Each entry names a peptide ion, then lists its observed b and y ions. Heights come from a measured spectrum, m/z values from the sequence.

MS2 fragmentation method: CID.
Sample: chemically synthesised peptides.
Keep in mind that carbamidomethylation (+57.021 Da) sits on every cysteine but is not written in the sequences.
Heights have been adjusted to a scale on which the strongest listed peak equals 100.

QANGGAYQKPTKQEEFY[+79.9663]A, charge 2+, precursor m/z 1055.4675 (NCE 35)
333.08	8	y2
480.15	41	y3
499.23	1	b6
609.20	18	y4
660.80	3	y10++
662.29	7	b7
724.83	2	y11++
738.24	15	y5
751.37	5	b14++
790.35	7	b8
806.36	6	y12++
815.89	4	b15++
841.88	9	y13++
866.30	22	y6
870.39	9	y14++
889.43	18	b16++
898.90	100	y15++
918.44	1	b9
955.92	12	y16++
991.44	4	y17++
994.39	40	y7
1010.94	24	b17++
1015.50	6	b10
1095.44	3	y8
1116.54	4	b11
1192.49	85	y9
1244.64	2	b12
1320.59	38	y10
1372.70	8	b13
1448.65	1	y11
1501.74	1	b14
1611.71	8	y12
1630.78	1	b15
1796.79	5	y15

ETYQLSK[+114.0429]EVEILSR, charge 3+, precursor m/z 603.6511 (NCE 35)
175.12	2	y1
231.10	1	b2
244.66	2	y4++
262.15	30	y2
309.18	3	y5++
358.72	11	y6++
375.24	40	y3
394.16	1	b3
423.24	3	y7++
482.74	3	b7++
488.32	45	y4
522.22	3	b4
544.31	13	y8++
547.26	7	b8++
587.82	84	y9++
596.80	2	b9++
617.36	100	y5
635.30	8	b5
644.37	18	y10++
661.32	8	b10++
716.43	16	y6
717.86	14	b11++
722.34	5	b6
774.40	4	b12++
789.93	16	y12++
817.92	2	b13++
840.45	1	y13++
845.47	5	y7
964.47	1	b7
1093.52	1	b8
1174.64	4	y9

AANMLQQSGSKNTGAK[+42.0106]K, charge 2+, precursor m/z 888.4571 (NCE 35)
257.12	4	b3
317.22	19	y2
388.16	17	b4
438.25	4	y8++
445.28	15	y4
501.25	32	b5
546.32	24	y5
558.78	4	b11++
615.80	3	b12++
629.31	25	b6
638.34	4	y12++
660.37	61	y6
666.32	7	b13++
694.88	33	y13++
730.35	8	b15++
757.37	16	b7
760.40	64	y14++
788.46	25	y7
815.40	36	b16++
817.42	48	y15++
844.40	64	b8
852.94	28	y16++
875.49	21	y8
901.42	3	b9
932.52	68	y9
988.45	7	b10
1019.55	100	y10
1116.55	8	b11
1147.61	53	y11
1230.59	15	b12
1275.67	52	y12
1331.64	15	b13
1388.75	14	y13
1459.70	26	b15
1519.79	1	y14
1629.80	6	b16

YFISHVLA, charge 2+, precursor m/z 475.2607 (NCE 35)
203.14	6	y2
263.65	3	y5++
302.21	1	y3
311.14	56	b2
324.66	1	b5++
374.19	13	b6++
393.73	17	y7++
424.22	10	b3
430.74	94	b7++
439.27	6	y4
526.30	24	y5
639.38	100	y6
648.31	6	b5
747.38	47	b6
786.45	6	y7
860.47	23	b7

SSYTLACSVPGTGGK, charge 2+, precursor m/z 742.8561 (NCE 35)
261.16	3	y3
419.22	2	y5
439.18	1	b4
516.28	100	y6
523.77	2	y11++
552.27	5	b5
574.29	1	y12++
615.35	10	y7
623.30	6	b6
655.82	6	y13++
699.34	3	y14++
702.38	15	y8
783.33	5	b7
862.41	24	y9
870.37	4	b8
933.45	39	y10
969.43	26	b9
1046.53	5	y11
1066.49	1	b10
1147.58	3	y12
1224.56	3	b12
1338.60	2	b14

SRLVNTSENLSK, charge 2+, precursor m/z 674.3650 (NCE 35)
234.14	45	y2
244.14	14	b2
336.20	4	b6++
339.18	5	y6++
347.23	25	y3
357.22	18	b3
389.70	7	y7++
444.23	24	b8++
446.72	2	y8++
456.29	37	b4
461.27	56	y4
501.25	15	b9++
552.80	9	y10++
557.80	50	b10++
570.34	42	b5
590.31	14	y5
601.31	23	b11++
630.85	25	y11++
677.35	1	y6
758.42	26	b7
778.39	21	y7
887.46	94	b8
892.44	32	y8
991.51	21	y9
1001.50	82	b9
1104.59	26	y10
1114.59	100	b10
1201.62	61	b11

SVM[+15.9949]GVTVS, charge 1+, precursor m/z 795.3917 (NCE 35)
462.26	9	y5
490.23	31	b5
591.28	24	b6
609.29	18	y6
690.35	100	b7

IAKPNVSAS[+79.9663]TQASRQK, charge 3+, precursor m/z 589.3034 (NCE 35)
185.13	1	b2
275.17	1	y2
295.17	1	y5++
313.22	5	b3
359.20	1	y6++
410.28	9	b4
431.27	1	y3
474.73	4	b9++
493.23	1	y8++
518.30	4	y4
524.32	3	b5
525.26	3	b10++
572.26	7	y10++
621.80	1	y11++
623.39	3	b6
678.82	100	y12++
710.42	1	b7
717.40	2	y6
727.34	54	y13++
746.37	2	b14++
781.46	1	b8
791.39	14	y14++
810.40	1	b15++
818.45	2	y7
826.91	5	y15++
948.46	1	b9
1049.50	1	b10

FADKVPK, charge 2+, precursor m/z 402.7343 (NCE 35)
147.11	12	y1
219.11	40	b2
244.17	48	y2
293.68	4	y5++
329.68	32	b6++
334.14	24	b3
343.23	20	y3
462.23	20	b4
471.33	20	y4
561.30	48	b5
586.36	100	y5
657.39	36	y6
658.36	24	b6